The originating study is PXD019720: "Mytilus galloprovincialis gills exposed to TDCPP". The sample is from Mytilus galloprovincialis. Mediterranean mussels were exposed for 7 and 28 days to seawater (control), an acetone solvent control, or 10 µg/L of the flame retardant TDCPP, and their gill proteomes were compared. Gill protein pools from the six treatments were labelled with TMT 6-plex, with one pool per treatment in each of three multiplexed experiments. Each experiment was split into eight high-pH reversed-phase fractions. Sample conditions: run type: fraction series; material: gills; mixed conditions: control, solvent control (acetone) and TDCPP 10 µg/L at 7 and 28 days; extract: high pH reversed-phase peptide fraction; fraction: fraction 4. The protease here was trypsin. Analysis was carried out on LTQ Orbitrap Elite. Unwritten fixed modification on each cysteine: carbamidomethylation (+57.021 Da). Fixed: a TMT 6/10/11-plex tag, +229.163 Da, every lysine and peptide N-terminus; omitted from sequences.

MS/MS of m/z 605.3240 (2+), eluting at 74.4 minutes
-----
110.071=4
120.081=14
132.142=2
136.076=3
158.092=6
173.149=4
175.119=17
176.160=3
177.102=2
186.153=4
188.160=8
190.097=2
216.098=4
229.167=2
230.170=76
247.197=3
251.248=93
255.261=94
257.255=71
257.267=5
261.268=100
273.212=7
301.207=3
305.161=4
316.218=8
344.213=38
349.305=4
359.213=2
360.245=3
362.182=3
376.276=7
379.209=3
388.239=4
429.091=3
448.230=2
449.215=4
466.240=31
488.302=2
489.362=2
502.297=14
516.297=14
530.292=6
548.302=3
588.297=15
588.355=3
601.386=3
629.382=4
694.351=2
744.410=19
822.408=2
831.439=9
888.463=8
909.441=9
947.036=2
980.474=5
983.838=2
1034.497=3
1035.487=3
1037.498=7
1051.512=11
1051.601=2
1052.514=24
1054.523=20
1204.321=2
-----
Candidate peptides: {"ASQIDSGFR": "confident"}
Chemical formula: C49[13C]4H85N14[15N]O17
Monoisotopic mass: 1208.6352 Da
Precursor mass error: -1.5 ppm
Explained intensity: 30%
Bond coverage: 8 of 8
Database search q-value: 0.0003
Observed mass: 1208.633 Da
Residues the ladder does not order: none
Annotated peaks:
  120.081 F immonium
  158.092 y1-NH3
  175.119 y1
  230.170 whole tag
  273.212 a1
  301.207 b1
  305.161 y2-NH3
  360.245 a2
  362.182 y3-NH3
  379.209 y3
  388.239 b2
  448.230 y4-H2O
  449.215 y4-NH3
  466.240 y4
  488.302 a3
  516.297 b3
  601.386 a4
  629.382 b4
  694.351 y6
  744.410 b5
  822.408 y7
  831.439 b6
  888.463 b7
  909.441 y8